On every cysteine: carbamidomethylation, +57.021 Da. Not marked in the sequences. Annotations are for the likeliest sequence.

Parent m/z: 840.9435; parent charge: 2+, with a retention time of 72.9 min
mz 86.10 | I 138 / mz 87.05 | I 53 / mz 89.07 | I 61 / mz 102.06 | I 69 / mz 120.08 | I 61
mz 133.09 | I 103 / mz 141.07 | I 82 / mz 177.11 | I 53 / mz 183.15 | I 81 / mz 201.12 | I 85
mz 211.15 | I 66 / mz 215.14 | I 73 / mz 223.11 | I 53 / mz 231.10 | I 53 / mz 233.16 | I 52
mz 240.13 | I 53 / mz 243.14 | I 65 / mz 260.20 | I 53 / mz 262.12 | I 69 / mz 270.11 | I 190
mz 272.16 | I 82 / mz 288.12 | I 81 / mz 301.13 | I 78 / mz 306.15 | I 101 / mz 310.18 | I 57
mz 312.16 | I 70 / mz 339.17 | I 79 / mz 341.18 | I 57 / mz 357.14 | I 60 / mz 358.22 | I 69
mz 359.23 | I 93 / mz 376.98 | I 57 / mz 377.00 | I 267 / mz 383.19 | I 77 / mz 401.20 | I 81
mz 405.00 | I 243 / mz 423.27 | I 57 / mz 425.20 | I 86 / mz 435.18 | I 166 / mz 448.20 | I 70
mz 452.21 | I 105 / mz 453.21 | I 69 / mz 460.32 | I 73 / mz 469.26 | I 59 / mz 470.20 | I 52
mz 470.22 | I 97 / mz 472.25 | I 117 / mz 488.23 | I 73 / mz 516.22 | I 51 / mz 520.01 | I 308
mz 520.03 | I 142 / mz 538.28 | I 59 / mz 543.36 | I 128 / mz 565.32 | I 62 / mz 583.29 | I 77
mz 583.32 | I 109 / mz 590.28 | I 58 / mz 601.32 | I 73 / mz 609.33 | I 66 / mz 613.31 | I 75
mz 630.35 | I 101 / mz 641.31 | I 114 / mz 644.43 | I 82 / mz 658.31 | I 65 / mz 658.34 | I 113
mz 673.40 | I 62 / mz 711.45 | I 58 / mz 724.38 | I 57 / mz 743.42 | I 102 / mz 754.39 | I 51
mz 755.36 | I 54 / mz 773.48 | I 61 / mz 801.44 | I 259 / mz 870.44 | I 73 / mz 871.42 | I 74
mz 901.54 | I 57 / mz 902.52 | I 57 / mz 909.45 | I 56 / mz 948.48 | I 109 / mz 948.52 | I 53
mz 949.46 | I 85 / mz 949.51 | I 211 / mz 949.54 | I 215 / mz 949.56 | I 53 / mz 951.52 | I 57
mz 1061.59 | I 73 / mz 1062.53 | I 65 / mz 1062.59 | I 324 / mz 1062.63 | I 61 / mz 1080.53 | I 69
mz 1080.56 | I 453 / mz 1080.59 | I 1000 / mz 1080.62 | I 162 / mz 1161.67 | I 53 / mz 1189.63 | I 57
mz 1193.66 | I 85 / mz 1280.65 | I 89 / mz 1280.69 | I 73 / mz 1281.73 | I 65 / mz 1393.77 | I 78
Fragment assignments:
310.18 → y2
423.27 → y3
609.33 → y4
870.44 → y6
1080.59 → y8
1193.66 → y9
1280.69 → y10
1393.77 → y11
288.12 → b3
401.20 → b4
488.23 → b5
601.32 → b6
141.07 → b2-H2O
270.11 → b3-H2O
383.19 → b4-H2O
470.22 → b5-H2O
583.32 → b6-H2O
448.20 → int FNW
472.25 → int PLFN
87.05 → Imm-N
102.06 → Imm-E
120.08 → Imm-F
ID: GTELSLPLFNWLYK
Posterior probability: 99%
Molecular formula: C82H121N17O21; Calculated monoisotopic mass: 1679.8923 Da; Backbone bonds with an ion: 8 of 13; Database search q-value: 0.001; Precursor neutral mass: 1679.872 Da; Specificity: one end was not made by the enzyme

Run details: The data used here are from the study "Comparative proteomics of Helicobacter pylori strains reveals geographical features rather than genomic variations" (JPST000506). The digest was prepared with trypsin.